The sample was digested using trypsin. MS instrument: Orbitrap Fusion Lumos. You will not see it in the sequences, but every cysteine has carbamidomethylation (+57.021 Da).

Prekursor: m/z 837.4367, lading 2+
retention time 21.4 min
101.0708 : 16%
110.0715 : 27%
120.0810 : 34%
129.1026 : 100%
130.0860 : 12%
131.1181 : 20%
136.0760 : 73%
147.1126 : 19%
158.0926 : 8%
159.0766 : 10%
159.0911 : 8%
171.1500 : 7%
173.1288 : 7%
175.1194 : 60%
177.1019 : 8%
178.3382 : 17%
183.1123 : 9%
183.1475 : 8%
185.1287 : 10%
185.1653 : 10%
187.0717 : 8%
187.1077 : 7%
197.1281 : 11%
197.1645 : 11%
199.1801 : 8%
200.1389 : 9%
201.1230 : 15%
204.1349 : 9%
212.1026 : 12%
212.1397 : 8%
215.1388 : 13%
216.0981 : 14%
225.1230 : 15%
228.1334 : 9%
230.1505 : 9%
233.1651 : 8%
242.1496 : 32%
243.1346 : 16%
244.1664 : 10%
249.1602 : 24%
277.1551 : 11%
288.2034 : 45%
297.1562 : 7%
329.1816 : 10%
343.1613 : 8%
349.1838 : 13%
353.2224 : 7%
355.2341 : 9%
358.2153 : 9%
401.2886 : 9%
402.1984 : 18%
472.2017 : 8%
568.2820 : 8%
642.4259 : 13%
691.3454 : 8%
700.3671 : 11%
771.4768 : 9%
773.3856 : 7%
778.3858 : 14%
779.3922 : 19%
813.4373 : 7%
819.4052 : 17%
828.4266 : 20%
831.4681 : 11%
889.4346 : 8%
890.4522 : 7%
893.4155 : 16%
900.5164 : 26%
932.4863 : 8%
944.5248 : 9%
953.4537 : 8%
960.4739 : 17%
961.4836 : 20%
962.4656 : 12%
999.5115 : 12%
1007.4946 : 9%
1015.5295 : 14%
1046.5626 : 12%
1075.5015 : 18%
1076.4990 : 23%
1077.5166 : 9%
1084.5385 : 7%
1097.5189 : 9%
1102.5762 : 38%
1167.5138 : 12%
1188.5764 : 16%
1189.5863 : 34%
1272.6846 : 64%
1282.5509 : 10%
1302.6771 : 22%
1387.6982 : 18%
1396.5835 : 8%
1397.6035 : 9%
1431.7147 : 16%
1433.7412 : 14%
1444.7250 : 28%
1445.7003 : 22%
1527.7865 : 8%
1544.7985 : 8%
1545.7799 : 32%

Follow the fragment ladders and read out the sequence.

Converting the precursor at m/z 837.4367 (2+) to neutral mass gives 1672.859 Da.

The y series is read from the C-terminus and starts from water plus a proton (19.018):
y1 175.1194: +156.1016 = R
y2 288.2034: +113.0840 = L/I
y3 401.2886: +113.0852 = L/I
y5 642.4259: +241.1373 = a gap consistent with L/I + Q
y6 771.4768: +129.0509 = E
y7 900.5164: +129.0396 = E
y9 1102.5762: +202.0598 = a gap consistent with A + M, or D + S
y11 1272.6846: +170.1084 = a gap consistent with A + V, or G + L/I
y12 1387.6982: +115.0136 = D
y13 1444.7250: +57.0268 = G
y14 1545.7799: +101.0549 = T
From the last y ion to the whole peptide (MH+): 128.09 = K

Beginning at a proton (1.007), read the b ions from the N-terminus:
b2 230.1505: +229.1432 = a gap consistent with K + T
b4 402.1984: +172.0479 = a gap consistent with D + G

So far the sequence reads KTGD[170.1084 Da][202.0598 Da]EE[241.1373 Da]LLR, with masses in place of the unread parts. Any L could be I.

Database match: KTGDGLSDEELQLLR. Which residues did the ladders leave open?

GL accounts for the 170.1084 gap (calc. 170.106).
SD accounts for the 202.0598 gap (calc. 202.059).
LQ accounts for the 241.1373 gap (calc. 241.143).
Total: 1672.863 Da calculated, 1672.859 Da from the precursor.

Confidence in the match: secure
Annotated peaks: immonium Q 101.0708; y1-NH3 158.0926; y1 175.1194; b2-H2O 212.1397; b2 230.1505; y2 288.2034; int. GDGL 343.1613; int. LQL 355.2341; y3 401.2886; b4 402.1984; y5 642.4259; y6 771.4768; y14++ 773.3856; precursor-H2O++ 828.4266; y7 900.5164; y9 1102.5762; y11 1272.6846; y12 1387.6982; y13 1444.7250; y14-H2O 1527.7865; y14 1545.7799